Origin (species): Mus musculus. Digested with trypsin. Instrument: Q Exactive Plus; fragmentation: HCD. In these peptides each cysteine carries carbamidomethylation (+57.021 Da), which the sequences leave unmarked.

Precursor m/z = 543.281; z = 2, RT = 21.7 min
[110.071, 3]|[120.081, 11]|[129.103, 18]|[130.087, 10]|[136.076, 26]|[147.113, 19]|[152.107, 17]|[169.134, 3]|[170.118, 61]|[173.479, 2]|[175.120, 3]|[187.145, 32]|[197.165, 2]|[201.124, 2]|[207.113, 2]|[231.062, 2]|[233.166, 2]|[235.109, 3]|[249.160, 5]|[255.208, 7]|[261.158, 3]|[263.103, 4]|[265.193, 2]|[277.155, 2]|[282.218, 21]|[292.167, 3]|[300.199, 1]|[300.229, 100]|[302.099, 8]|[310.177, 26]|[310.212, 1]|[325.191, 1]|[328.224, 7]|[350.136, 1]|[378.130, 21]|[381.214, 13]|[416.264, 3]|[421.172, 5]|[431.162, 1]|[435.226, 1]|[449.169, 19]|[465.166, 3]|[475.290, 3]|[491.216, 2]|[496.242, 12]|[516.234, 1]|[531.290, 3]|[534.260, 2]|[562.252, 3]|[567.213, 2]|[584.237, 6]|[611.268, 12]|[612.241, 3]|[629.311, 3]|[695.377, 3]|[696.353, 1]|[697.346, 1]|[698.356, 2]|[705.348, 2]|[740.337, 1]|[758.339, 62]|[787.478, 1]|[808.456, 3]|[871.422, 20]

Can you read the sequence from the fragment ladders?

Precursor record: m/z 543.281 | charge 2+ | neutral mass 1084.547 Da.

The y ladder begins at 19.018 (water plus a proton) and is read from the C-terminus:
y1 147.113: +128.095 = K
y2 310.177: +163.064 = Y
y3 381.214: +71.037 = A
y4 496.242: +115.028 = D
y5 611.268: +115.026 = D
y6 758.339: +147.071 = F
y7 871.422: +113.083 = L/I
The gap from the last y ion to the whole peptide (MH+) is 214.13, which corresponds to a gap that may be L/I + T (this step gives no order)

Take a proton (1.007) as the start and read the b series from the N-terminus:
b 328.224: +327.217 = a gap, not read here
b 475.290: +147.066 = F
b 705.348: +230.058 = a gap consistent with D + D
Delta (MH+ - H2O - last b): 362.20 = a gap, not read here

These steps get as far as [214.13 Da]LFDDAYK, leaving the gaps open. Read L as L or I.

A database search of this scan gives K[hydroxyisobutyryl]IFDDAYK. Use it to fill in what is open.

214.13: K[hydroxyisobutyryl], 214.132 by calculation
Calculated mass 1084.544 Da; observed 1084.547 Da.

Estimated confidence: 90%
Assignments: 120.081 imm(F), 129.103 y1-H2O, 130.087 y1-NH3, 136.076 imm(Y), 147.113 y1, 187.145 a1, 207.113 internal-AY-CO, 231.062 internal-DD, 235.109 internal-AY, 263.103 internal-FD, 292.167 y2-H2O, 300.229 a2, 302.099 internal-DDA, 310.177 y2, 310.212 b2-H2O, 328.224 b2, 350.136 internal-DAY, 378.130 internal-FDD, 381.214 y3, 449.169 internal-FDDA, 465.166 internal-DDAY, 475.290 b3, 491.216 internal-IFDD, 496.242 y4, 611.268 y5, 705.348 b5, 758.339 y6, 871.422 y7